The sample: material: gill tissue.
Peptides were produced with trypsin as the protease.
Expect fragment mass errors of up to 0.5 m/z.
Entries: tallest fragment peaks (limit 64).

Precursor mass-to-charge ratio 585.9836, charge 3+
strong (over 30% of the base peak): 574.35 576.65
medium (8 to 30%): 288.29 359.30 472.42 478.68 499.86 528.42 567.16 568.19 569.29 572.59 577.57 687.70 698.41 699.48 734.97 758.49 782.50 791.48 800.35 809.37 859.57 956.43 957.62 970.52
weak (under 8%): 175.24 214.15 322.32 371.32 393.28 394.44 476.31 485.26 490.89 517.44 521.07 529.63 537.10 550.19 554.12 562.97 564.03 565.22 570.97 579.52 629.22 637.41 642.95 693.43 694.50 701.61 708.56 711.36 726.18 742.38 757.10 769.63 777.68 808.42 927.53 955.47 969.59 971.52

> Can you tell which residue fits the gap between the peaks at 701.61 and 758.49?
The two peaks differ by 56.88; this matches glycine (G), residue mass 57.02.

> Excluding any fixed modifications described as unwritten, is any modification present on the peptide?
No modifications to list.

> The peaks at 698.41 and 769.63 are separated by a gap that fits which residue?
Delta = 71.22; match: alanine (A) (residue mass 71.04).

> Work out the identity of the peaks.
175.24 = y1, 288.29 = y2, 359.30 = y3, 701.61 = y6, 758.49 = y7, 859.57 = y8, 642.95 = y12^2+, 472.42 = b4, 698.41 = b6, 769.63 = b7, 499.86 = b9^2+, 528.42 = b10^2+, 699.48 = b13^2+, 734.97 = b14^2+, 791.48 = b15^2+, 969.59 = y9-H2O, 970.52 = y9-NH3, 782.50 = b15-H2O^2+, 971.52 = y9-NH3 isotope

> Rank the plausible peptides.
* AREDIIAQTGENVAIR (prob. 0.99)

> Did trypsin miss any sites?
1, located after R2.